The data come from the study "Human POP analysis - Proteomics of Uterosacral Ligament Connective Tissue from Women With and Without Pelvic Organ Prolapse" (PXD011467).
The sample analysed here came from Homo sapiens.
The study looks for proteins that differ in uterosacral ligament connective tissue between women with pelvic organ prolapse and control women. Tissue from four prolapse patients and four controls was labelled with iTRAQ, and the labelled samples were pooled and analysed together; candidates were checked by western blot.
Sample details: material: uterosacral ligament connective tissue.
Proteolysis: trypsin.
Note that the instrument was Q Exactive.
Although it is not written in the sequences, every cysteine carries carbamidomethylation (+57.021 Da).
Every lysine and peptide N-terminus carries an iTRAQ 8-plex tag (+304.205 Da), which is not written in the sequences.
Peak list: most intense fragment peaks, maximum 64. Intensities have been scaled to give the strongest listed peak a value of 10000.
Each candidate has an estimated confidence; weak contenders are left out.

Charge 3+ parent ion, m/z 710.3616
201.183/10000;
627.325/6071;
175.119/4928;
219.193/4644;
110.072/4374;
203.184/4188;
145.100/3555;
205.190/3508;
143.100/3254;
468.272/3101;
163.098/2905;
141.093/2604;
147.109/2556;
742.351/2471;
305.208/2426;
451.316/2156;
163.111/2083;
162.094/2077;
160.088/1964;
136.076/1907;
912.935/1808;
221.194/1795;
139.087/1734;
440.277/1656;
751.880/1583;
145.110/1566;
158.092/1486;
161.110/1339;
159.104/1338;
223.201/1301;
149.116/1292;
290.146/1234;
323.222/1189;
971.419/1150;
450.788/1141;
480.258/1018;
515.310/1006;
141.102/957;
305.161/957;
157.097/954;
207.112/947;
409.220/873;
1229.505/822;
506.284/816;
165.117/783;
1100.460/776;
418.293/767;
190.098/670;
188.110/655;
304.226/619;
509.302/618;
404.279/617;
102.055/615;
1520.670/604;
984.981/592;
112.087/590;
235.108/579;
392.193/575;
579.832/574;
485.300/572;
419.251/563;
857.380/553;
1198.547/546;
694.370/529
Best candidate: YKEENDDFASFR (confidence 99%)
Modifications: only the fixed ones
Elemental formula: C81[13C]14H141N23[15N]2O30
Calculated mass: 2128.0687 Da
Bond coverage: 10 of 11
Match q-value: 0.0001
Source protein: Histidine-rich glycoprotein (HRG, P04196)
Stretches of unproven order: S10-F11
Peak identities:
mz,ion
175.119,y1
409.220,y3
480.258,y4
627.325,y5
742.351,y6
857.380,y7
971.419,y8
1100.460,y9
1229.505,y10
468.272,b1
450.788,b2^2
515.310,b3^2
579.832,b4^2
694.370,b6^2
751.880,b7^2
158.092,y1-17
305.161,y2-17
392.193,y3-17
440.277,a1
102.055,immonium E
112.087,immonium R-17
136.076,immonium Y